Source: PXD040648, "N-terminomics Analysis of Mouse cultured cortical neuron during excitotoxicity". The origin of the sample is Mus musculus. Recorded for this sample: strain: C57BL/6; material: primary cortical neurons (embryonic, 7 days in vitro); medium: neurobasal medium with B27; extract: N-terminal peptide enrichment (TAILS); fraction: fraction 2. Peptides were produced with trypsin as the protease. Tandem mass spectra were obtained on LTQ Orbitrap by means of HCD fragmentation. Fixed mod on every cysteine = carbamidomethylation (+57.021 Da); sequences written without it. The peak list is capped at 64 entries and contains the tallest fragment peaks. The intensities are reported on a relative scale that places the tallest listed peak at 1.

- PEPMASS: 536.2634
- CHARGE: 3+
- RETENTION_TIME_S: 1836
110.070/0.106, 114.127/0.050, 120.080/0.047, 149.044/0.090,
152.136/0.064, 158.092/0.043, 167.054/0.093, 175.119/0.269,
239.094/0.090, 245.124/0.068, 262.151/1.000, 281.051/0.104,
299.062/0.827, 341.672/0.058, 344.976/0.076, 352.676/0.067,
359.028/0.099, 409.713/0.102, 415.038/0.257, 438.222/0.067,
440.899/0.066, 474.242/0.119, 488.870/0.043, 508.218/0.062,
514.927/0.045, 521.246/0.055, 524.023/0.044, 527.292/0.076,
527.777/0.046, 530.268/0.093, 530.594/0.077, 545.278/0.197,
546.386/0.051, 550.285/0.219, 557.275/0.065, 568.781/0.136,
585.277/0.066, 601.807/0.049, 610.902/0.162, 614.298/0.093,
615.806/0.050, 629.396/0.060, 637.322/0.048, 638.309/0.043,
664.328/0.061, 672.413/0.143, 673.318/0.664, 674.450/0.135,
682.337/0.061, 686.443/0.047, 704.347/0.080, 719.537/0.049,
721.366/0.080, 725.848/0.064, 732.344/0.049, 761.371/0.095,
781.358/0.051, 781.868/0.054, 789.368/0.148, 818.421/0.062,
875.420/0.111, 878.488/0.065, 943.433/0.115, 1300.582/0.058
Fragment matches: [(175.119, "y1+"), (262.151, "y2+"), (508.218, "y4+"), (721.366, "y6+"), (818.421, "y7+"), (409.713, "y7++"), (438.222, "y8++"), (568.781, "y11++"), (704.347, "y13++"), (761.371, "y15++"), (585.277, "b7+"), (732.344, "b8+"), (789.368, "b9+"), (943.433, "b11+"), (550.285, "b12++"), (615.806, "b13++"), (673.318, "b14++"), (158.092, "y1-NH3+"), (245.124, "y2-NH3+"), (352.676, "y6-NH3++"), (638.309, "y12-NH3++"), (557.275, "a7+"), (530.268, "p-H2O+++"), (530.594, "p-NH3+++"), (120.080, "immonium F")]
Best candidate: [Dimethyl]-GGGDRGGFGPGK[Dimethyl]MDSR
Match confidence: 0.90
Other possibilities: nothing close
Formula: C66H107N23O22S
Calculated monoisotopic mass: 1605.7682 Da
Explained intensity: 49%
Cleavages seen: 12 of 15
Stretches of unproven order: D4-R5